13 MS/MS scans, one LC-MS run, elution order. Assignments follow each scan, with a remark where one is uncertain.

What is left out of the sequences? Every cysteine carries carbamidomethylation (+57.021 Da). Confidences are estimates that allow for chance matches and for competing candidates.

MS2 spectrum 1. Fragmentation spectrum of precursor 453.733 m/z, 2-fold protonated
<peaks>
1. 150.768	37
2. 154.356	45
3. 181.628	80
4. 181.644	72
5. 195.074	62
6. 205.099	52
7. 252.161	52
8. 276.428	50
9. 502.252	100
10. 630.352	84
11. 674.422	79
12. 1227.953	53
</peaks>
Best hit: FEKPEEK [fair, 65%]; or anything else [speculative, 35%]
Peak annotations: y4 at 502.252 | y5 at 630.352

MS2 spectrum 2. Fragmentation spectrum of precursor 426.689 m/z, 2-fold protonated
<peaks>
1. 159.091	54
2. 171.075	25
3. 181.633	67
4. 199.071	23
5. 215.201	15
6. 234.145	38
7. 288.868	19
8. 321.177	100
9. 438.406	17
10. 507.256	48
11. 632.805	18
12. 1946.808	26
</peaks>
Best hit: ESEWSSK [good, 90%]
Intensity explained: 58% | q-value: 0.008
Peak annotations: y3 at 321.177 | Imm-W at 159.091 | y4 at 507.256 | y2 at 234.145 | b2-H2O at 199.071

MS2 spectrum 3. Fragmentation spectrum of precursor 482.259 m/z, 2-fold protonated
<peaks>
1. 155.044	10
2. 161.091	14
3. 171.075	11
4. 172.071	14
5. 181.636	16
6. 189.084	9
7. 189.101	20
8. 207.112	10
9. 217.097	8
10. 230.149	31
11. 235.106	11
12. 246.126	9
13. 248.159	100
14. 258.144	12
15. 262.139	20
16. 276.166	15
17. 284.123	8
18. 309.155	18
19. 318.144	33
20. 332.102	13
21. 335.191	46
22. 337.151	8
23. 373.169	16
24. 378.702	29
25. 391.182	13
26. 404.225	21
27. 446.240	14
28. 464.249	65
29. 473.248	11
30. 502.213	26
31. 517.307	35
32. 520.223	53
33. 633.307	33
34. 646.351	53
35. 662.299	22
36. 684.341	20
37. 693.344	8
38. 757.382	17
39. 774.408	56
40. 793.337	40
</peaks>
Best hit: no reliable match
Several fragments fit a peptide of similar m/z: GNCLEEDK (2+, m/z 482.70): b2 at 172.071 | y2 at 262.139 | b3 at 332.102 | y3 at 391.182 | y4 at 520.223 | y5 at 633.307 | y6 at 793.337

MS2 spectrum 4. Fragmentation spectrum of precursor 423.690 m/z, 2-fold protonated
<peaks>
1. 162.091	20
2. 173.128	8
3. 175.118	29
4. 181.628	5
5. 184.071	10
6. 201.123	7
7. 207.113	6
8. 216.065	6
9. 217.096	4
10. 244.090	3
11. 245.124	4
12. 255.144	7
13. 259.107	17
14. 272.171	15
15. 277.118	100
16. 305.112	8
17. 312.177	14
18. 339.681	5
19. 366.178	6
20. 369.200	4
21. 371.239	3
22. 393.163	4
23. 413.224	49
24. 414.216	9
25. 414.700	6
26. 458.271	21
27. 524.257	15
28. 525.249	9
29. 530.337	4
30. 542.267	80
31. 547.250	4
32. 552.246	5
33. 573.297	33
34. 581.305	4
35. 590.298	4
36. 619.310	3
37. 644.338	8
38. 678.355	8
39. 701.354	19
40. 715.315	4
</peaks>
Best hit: none found

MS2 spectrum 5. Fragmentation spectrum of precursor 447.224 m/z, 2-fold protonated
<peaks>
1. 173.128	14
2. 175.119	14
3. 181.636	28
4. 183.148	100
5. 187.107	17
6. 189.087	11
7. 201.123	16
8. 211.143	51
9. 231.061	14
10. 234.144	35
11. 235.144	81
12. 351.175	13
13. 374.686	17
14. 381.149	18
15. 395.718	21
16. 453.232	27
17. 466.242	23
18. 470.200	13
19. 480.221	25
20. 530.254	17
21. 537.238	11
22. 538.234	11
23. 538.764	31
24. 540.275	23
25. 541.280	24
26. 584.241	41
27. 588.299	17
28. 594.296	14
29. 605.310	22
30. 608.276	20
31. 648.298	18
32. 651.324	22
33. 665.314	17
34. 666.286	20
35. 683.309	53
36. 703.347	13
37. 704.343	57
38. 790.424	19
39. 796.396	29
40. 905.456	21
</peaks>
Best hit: no reliable match

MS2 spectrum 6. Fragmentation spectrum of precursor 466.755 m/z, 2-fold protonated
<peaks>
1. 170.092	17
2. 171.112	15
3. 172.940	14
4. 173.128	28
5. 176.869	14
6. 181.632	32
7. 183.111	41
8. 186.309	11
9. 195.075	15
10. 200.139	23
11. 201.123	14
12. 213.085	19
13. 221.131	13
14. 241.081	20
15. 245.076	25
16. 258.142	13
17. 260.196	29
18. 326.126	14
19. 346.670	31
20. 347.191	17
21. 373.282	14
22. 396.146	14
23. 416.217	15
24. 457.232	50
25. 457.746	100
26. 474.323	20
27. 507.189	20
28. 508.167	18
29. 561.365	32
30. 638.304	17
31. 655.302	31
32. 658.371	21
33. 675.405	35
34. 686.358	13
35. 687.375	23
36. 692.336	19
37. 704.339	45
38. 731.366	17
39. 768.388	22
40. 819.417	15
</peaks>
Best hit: QENSTLLK [good, 90%]
Intensity explained: 36% | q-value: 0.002
Peak annotations: parent-H2O++ at 457.746 | y6 at 675.405 | y5 at 561.365 | b6-H2O at 655.302 | y2 at 260.196 | b7-H2O at 768.388 | y6-NH3 at 658.371 | y4 at 474.323 | b2-NH3 at 241.081 | NSTL internal at 416.217 | y3 at 373.282

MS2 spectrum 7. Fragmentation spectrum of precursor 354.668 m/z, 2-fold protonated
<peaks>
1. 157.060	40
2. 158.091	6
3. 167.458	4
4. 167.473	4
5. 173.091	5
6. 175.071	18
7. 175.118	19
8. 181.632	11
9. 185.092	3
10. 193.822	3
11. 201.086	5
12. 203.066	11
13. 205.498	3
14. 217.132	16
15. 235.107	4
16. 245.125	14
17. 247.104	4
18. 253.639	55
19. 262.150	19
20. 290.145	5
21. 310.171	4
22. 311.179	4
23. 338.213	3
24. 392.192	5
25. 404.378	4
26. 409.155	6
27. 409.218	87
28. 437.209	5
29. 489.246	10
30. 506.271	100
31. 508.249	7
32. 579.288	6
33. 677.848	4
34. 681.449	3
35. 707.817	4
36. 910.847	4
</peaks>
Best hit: none found

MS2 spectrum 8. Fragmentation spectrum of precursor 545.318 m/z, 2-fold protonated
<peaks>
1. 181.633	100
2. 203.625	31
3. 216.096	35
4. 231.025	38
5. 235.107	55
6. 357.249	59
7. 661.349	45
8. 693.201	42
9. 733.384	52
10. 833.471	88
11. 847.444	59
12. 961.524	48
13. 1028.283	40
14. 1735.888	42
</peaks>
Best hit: KQEYIAPIK [fair, 80%]; or anything else [speculative, 20%]
Peak annotations: y7 at 833.471 | y3 at 357.249 | b6 at 733.384 | y8 at 961.524

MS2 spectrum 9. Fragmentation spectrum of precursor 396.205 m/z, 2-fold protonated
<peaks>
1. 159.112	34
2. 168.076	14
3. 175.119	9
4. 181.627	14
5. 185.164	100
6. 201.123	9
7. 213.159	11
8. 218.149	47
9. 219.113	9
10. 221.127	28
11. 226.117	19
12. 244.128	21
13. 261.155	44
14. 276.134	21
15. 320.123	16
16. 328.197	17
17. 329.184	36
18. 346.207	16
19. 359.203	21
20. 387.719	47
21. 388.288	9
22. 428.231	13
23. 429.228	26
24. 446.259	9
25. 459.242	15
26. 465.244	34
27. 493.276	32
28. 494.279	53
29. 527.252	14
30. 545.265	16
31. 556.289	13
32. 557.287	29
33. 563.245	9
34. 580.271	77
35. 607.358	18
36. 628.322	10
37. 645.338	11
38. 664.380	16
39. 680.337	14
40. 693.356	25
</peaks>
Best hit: unknown

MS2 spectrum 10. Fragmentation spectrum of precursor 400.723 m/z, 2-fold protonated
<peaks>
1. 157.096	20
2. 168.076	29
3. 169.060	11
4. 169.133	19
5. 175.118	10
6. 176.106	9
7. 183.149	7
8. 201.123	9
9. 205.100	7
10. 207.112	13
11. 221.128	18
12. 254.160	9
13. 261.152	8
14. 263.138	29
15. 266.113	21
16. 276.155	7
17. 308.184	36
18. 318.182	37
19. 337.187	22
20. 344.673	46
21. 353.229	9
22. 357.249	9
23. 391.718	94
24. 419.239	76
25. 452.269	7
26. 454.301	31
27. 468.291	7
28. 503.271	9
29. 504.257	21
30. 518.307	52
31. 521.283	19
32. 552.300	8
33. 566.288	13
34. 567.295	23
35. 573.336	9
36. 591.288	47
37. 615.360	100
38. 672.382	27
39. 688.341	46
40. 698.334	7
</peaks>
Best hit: not identified

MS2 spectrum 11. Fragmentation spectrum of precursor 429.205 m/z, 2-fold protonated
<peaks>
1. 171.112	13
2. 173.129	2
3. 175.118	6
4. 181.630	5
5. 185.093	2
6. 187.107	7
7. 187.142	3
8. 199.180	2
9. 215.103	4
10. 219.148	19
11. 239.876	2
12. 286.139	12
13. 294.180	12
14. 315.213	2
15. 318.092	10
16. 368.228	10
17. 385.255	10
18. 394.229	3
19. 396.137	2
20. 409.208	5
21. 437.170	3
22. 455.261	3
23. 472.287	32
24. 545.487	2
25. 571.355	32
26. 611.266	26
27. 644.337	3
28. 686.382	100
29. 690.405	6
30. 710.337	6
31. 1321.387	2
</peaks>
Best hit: FVSDDFK [fair, 80%]; or anything else [speculative, 20%]
Peak annotations: y5 at 611.266 | a2 at 219.148 | y2 at 294.180 | y6 at 710.337 | y3 at 409.208

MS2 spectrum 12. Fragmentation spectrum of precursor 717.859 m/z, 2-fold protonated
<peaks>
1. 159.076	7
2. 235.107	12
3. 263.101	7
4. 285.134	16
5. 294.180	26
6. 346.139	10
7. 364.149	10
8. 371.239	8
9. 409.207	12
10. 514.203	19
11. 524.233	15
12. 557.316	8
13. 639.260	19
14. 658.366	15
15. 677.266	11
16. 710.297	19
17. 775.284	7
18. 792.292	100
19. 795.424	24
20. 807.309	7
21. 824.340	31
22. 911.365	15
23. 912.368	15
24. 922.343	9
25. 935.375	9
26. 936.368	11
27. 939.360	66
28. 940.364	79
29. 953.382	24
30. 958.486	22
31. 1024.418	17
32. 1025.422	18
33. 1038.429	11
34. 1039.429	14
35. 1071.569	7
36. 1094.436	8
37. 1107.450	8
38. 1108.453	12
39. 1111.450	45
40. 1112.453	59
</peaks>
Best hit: not identified

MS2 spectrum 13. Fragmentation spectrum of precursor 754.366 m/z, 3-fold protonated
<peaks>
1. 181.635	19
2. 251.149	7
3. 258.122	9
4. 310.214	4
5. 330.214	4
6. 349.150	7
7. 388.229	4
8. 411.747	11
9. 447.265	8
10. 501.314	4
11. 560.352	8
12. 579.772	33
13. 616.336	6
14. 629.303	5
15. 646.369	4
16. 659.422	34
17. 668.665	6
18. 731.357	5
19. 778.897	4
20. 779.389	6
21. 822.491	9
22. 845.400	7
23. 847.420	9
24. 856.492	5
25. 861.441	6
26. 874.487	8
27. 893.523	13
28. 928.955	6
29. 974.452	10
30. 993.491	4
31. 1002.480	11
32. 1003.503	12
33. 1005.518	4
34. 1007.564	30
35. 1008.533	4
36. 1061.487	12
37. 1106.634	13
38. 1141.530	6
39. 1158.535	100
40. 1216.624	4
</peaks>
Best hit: AWFYHSEISHELDISEGLK [good, 90%]
Intensity explained: 13% | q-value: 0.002
Peak annotations: y17++ at 1002.480 | y15++ at 847.420 | b2 at 258.122 | y8 at 874.487 | y16++ at 928.955 | y8-H2O at 856.492 | y17-H2O++ at 993.491 | y6 at 646.369 | y14++ at 778.897

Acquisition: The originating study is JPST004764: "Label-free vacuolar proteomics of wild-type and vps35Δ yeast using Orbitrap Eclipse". The origin of the sample is Saccharomyces cerevisiae. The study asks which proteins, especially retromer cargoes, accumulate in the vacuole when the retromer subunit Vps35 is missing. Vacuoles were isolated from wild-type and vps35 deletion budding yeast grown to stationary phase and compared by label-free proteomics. The digest was prepared with trypsin. Spectra were acquired by HCD fragmentation; the instrument was Orbitrap Eclipse.